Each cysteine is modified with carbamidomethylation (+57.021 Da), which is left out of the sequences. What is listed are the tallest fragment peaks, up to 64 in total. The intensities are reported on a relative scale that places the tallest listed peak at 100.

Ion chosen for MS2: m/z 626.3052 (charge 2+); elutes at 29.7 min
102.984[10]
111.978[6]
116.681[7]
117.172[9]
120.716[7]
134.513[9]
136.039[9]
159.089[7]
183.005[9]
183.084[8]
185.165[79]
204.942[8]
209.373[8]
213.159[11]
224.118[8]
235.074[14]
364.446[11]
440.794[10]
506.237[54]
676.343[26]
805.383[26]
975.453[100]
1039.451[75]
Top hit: VISM[Oxidation]EK[Acetyl]GGNMK
Probability: 90%
Close rivals: none found
Modifications: oxidation on M4 and acetylation on K6
Monoisotopic mass: 1250.5999 Da
Matched intensity: 75%
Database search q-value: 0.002
Neutral mass: 1250.596 Da
Labelled peaks:
506.237 → y5
676.343 → y6
805.383 → y7
1039.451 → y9
213.159 → b2
975.453 → y9-CH4SO
185.165 → a2
235.074 → int. SM[Oxidation]

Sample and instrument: The sample material stems from Mus musculus. Experimental condition: genotype: PABPN1 knockdown (shRNA); extract: acetyl-lysine peptide enrichment. The proteins underwent trypsin digestion. The instrument used was Q Exactive.